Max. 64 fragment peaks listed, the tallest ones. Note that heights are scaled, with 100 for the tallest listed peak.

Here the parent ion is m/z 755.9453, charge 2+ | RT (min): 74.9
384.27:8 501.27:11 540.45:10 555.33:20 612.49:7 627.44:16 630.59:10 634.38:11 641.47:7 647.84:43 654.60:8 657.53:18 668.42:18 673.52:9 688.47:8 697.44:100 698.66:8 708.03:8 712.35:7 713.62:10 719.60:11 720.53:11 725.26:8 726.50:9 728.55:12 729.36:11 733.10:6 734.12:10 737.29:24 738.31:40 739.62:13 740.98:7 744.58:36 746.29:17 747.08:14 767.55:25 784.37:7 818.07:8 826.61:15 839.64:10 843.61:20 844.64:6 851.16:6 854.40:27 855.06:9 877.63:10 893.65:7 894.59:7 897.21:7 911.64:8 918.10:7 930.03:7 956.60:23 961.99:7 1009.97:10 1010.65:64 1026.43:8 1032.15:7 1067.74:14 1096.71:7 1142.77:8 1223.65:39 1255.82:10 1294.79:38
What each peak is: 501.27 is y6 | 555.33 is b6 | 657.53 is y8 | 668.42 is b7 | 726.50 is y9-H2O | 744.58 is y9 | 767.55 is b8 | 843.61 is y10 | 844.64 is y10 isotope | 854.40 is b9 | 893.65 is b10-H2O | 911.64 is b10 | 956.60 is y11 | 1010.65 is b11 | 1067.74 is b12 | 1096.71 is a13 | 1142.77 is y13 | 1223.65 is b14 | 1255.82 is y14 | 1294.79 is b15
Interpretation: AAIIGEIVSGVGGVAVV, confident, 99%
Modified residues: none
Monoisotopic mass: 1509.8766 Da
Residues the ladder does not order: A1-I3, G5-E6, G13-V14

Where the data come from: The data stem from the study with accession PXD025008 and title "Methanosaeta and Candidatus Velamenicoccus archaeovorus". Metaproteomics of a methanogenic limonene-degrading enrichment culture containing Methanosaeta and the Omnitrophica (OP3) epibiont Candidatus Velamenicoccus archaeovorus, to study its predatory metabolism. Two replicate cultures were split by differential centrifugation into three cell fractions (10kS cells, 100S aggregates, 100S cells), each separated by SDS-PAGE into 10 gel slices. Recorded for this sample: run type: fraction series; organism: Methanosaeta and Candidatus Velamenicoccus archaeovorus (enrichment culture); material: cells; medium: methanogenic medium with limonene as carbon source; extract: 10 000 S pellet (10kS cells); fraction: gel slice 01. Enzymatic digestion was performed using trypsin. MS2 spectra: CID, acquired on LTQ Orbitrap Velos. MS2 resolution: low (0.5 m/z tolerance).